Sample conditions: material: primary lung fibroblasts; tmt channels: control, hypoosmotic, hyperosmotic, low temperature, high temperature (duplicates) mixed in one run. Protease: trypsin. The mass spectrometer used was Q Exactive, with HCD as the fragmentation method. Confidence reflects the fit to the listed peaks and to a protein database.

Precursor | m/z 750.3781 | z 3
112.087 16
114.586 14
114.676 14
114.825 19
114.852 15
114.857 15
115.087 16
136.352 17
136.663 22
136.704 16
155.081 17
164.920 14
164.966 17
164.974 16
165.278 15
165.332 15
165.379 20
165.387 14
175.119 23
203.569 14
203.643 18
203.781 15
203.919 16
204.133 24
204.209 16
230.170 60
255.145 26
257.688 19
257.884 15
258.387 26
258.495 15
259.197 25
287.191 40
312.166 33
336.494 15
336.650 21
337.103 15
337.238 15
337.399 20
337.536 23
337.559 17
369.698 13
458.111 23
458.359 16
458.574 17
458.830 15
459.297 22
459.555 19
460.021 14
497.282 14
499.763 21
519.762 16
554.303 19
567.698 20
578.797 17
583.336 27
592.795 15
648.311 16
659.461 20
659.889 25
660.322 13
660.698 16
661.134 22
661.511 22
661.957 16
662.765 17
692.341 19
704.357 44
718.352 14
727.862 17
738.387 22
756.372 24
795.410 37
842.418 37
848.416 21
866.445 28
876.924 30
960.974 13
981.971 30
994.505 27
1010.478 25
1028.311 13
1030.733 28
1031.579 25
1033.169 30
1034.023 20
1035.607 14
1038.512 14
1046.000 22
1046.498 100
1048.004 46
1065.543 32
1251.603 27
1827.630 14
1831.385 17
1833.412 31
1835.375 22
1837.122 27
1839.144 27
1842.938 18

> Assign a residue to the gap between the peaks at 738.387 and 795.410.
The residue mass of glycine (G) is 57.021, which matches the gap of 57.023.

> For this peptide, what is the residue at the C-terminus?
R (arginine).

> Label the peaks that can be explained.
175.119  y1 +R
497.282  y5
554.303  y6 +G
738.387  y8 +PS
369.698  y8^2
795.410  y9 +G
866.445  y10 +A
994.505  y12 +GA
1065.543  y13 +A
1251.603  y15 +GE
704.357  y16^2 +R
981.971  y23^2
287.191  b1 +(tmt)-G
583.336  b5
842.418  b8 +SGD
499.763  b9^2 +R
592.795  b11^2 +GE
692.341  b14^2 +AGA
727.862  b15^2 +A
756.372  b16^2 +G
848.416  b18^2 +PS
876.924  b19^2 +G
960.974  b21^2 +PA
255.145  y2-17
312.166  y3-17
1038.512  b10-17
519.762  b10-17^2
648.311  b13-17^2
259.197  a1
112.087  imm(R-17)
230.170  whole tag

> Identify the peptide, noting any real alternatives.
(tmt)-GPAGASGDRGEAGAAGPSGPAGPR
How sure: confident

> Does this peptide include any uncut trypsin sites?
Number missed: 1, directly after R9.

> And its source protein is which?
Collagen alpha-2(I) chain (Col1a2, Q01149), residues 691 to 714.

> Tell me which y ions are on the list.
y1, y5, y6, y8, y9, y10, y12, y13, y15, y16 and y23.